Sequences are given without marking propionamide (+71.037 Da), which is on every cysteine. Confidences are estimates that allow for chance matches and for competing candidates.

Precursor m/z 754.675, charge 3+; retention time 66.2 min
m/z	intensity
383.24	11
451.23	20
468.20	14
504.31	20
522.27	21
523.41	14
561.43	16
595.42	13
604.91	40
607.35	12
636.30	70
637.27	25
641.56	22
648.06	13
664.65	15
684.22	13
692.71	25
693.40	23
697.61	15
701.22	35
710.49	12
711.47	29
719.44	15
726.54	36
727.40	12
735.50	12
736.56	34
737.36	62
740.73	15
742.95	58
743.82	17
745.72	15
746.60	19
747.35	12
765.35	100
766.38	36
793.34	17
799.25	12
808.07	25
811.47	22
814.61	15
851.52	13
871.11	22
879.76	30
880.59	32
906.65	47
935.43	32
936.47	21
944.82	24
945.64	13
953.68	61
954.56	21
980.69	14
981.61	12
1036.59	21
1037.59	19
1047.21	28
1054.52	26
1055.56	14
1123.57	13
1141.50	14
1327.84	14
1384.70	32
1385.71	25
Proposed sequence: VASVFGSYGWSGEGIENAM(+15.99)ER - 0.99
Modifications: oxidation on M19
Intensity explained: 54%
Backbone bonds with an ion: 13 of 20
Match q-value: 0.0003
Organism: Clostridioides difficile
Observed mass: 2261.003 Da
Fragment matches:
383.24	11	y6(2+)
451.23	20	y3
468.20	14	y8(2+)
504.31	20	b5
522.27	21	y4
523.41	14	?
561.43	16	y10(2+) or b6
595.42	13	?
604.91	40	y11(2+)
607.35	12	?
636.30	70	y5
637.27	25	y5 M+1
641.56	22	?
648.06	13	?
664.65	15	b13(2+)
684.22	13	?
692.71	25	?
693.40	23	?
697.61	15	?
701.22	35	?
710.49	12	?
711.47	29	?
719.44	15	?
726.54	36	y13(2+)
727.40	12	?
735.50	12	?
736.56	34	?
737.36	62	?
740.73	15	?
742.95	58	?
743.82	17	?
745.72	15	?
746.60	19	?
747.35	12	y6-H2O
765.35	100	y6
766.38	36	y6 M+1
793.34	17	b8-H2O
799.25	12	?
808.07	25	y14(2+)
811.47	22	b8
814.61	15	?
851.52	13	y15(2+)
871.11	22	b17(2+) or y16-H2O(2+)
879.76	30	y16(2+)
880.59	32	?
906.65	47	b18(2+)
935.43	32	y8
936.47	21	y8 M+1
944.82	24	?
945.64	13	?
953.68	61	y17(2+)
954.56	21	?
980.69	14	?
981.61	12	?
1036.59	21	?
1037.59	19	?
1047.21	28	?
1054.52	26	b10
1055.56	14	b10 M+1
1123.57	13	b11-H2O
1141.50	14	b11
1327.84	14	?
1384.70	32	b14
1385.71	25	b14 M+1

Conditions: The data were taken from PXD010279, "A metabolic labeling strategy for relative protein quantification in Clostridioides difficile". The sample material stems from Clostridioides difficile 630. Experimental condition: strain: 630Δerm; material: cells; extract: cytosolic protein fraction; medium: brain heart infusion (BHI) complex medium; time: late exponential phase; internal standard: 15N-labelled cells grown on 15N-CDCM. The proteins underwent trypsin digestion. MS2 spectra: CID, acquired on LTQ Orbitrap Velos. Fragment masses are of low resolution, good to about 0.5 m/z.